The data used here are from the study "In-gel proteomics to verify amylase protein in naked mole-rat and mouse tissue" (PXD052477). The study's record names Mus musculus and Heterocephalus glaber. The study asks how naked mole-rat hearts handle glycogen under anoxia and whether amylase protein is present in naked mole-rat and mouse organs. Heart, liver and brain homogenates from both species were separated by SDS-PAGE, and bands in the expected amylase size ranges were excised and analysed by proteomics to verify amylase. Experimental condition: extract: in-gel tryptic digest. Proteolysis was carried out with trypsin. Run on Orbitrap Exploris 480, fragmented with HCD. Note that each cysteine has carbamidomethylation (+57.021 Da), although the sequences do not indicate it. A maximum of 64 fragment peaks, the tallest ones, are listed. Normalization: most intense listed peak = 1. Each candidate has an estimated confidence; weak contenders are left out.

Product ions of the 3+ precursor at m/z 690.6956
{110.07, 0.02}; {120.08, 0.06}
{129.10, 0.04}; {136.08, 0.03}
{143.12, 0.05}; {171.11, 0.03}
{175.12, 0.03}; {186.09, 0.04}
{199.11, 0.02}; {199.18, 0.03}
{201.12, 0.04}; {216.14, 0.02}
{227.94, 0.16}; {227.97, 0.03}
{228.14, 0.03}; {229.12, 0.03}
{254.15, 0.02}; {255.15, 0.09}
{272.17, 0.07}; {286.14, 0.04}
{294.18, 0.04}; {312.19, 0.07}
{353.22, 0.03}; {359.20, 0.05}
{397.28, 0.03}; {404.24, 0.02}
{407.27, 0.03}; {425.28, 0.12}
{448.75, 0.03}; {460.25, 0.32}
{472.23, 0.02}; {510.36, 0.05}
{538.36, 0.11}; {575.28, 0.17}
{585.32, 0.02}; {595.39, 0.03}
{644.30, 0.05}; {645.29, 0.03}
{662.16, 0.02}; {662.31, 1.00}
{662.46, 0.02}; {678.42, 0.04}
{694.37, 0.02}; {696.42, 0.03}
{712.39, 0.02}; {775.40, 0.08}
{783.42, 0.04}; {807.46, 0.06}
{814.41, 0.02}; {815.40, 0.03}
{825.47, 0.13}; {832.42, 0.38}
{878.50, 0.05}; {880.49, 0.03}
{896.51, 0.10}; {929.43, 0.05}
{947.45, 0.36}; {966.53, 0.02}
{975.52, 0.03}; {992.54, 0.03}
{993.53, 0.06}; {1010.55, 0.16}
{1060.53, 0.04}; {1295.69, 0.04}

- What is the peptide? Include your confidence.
  LPTLLGTEANLDGISDTSPR (very high, 99%)

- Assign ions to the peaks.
  y6 (662.31); y8 (832.42); y9 (947.45); y4 (460.25); y5 (575.28); b10 (1010.55); b8 (825.47); b4 (425.28); b5 (538.36); b9 (896.51); y2-NH3 (255.15); y7 (775.40); b3 (312.19); y2 (272.17); b8-H2O (807.46); b10-NH3 (993.53); y6-H2O (644.30); a5 (510.36); y9-H2O (929.43); y3 (359.20); LG-CO internal (143.12); b9-H2O (878.50); b7-H2O (678.42); AN internal (186.09); y10 (1060.53); b3-H2O (294.18); LDG internal (286.14); IS internal (201.12); b13 (1295.69); b10-H2O (992.54); LG internal (171.11); LD internal (229.12); NL internal (228.14); b6 (595.39); y1 (175.12); b4-H2O (407.27); y8-H2O (814.41); PT internal (199.11)

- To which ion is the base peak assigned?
  The annotation at m/z 662.31 is y6, which stands for the last 6 residues (SDTSPR), charge 1+.

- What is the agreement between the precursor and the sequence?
  The calculated m/z comes out at 690.6953, for an error of +0.4 ppm.